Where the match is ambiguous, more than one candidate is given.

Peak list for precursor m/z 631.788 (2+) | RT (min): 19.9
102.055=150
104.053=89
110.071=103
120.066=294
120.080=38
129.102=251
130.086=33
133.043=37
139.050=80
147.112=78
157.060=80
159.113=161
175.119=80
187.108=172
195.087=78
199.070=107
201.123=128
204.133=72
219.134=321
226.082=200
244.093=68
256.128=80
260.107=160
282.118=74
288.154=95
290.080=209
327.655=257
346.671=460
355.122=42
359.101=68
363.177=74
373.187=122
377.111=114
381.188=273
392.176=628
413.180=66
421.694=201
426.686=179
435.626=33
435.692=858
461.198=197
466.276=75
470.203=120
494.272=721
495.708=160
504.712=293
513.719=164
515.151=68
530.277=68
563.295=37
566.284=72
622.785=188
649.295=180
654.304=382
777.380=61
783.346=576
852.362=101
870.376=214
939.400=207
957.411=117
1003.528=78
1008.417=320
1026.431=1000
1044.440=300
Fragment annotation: 120.07 y1 +T; 219.13 y2 +V; 195.09 b2 +HG; 282.12 b3 +S; 381.19 b4 +V; 494.27 b5 +I; 654.30 b6 +C[Carbamidomethyl]; 327.66 b6^2; 783.35 b7 +E; 392.18 b7^2; 870.38 b8 +S; 435.69 b8^2; 957.41 b9 +S; 1044.44 b10 +S; 102.06 y1-18; 201.12 y2-18; 288.15 y3-18; 363.18 b4-18; 852.36 b8-18; 426.69 b8-18^2; 939.40 b9-18; 470.20 b9-18^2; 1026.43 b10-18; 513.72 b10-18^2; 466.28 a5; 622.79 parent-18^2; 159.11 SV-28 internal; 187.11 SV internal; 290.08 C[Carbamidomethyl]E internal; 359.10 C[Carbamidomethyl]ES-18 internal; 377.11 C[Carbamidomethyl]ES internal; 110.07 imm. H; 133.04 imm. C(cam)
Top hit: HGSVIC[Carbamidomethyl]ESSSVT - high, 99%
Monoisotopic mass: 1261.5609 Da
Matched intensity: 69%
Precursor neutral mass: 1261.561 Da

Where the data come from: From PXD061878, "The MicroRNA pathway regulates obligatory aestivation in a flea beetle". Sample source (organism): Psylliodes chrysocephalus. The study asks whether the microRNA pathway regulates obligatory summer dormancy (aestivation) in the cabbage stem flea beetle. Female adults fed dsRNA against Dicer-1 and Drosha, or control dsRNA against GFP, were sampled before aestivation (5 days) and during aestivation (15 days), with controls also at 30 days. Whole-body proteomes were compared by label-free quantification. Sample details: material: whole body, adult females (pool of 4). For digestion, trypsin was used. Mass spectrometer: Q Exactive. Fragmentation method: HCD.